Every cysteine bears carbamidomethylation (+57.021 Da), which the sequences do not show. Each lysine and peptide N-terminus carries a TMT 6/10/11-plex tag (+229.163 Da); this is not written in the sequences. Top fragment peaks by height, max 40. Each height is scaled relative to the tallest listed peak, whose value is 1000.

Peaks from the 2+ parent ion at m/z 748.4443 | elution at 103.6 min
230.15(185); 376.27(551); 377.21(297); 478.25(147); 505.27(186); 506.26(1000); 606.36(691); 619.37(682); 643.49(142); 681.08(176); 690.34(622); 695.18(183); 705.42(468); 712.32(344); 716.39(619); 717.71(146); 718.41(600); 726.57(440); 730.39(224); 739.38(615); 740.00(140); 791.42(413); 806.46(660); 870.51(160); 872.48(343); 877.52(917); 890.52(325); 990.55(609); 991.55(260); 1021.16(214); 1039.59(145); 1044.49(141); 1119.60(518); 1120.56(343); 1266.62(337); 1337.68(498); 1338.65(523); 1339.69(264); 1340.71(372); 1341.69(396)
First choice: FQ(deam)IATVTEK 99%
Mods: deamidation on Q2; Calculated mass: 1494.8699 Da; Matched intensity: 59%; Bonds covered: 8 of 8; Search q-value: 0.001; Source protein: Proteasome subunit beta type-4 (PSMB4, P28070); Protein positions: 232-240; Taxon: Homo sapiens
Fragment matches: y1 = 376.27, b1 = 377.21, a2 = 478.25, y2 = 505.27, b2 = 506.26, y3 = 606.36, b3 = 619.37, b4 = 690.34, y4 = 705.42, prec-H2O(2+) = 739.38, b5 = 791.42, y5 = 806.46, b6-H2O = 872.48, y6 = 877.52, b6 = 890.52, y7 = 990.55, b7 = 991.55, y8 = 1119.60

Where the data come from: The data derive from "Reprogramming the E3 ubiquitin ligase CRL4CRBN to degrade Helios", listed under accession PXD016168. Sampled organism(s): Homo sapiens. Conditions of this sample: run type: fraction series; strain: Jurkat; material: cells; health: T-cell acute lymphoblastic leukemia cell line; time: 4 hours; tmt channels: vehicle (DMSO) x3, ALV1 1 µM, ALV2 1 µM; fraction: 6. The digestion used trypsin. Measured on Orbitrap Fusion Lumos (CID). MS2 resolution: low (0.5 m/z tolerance).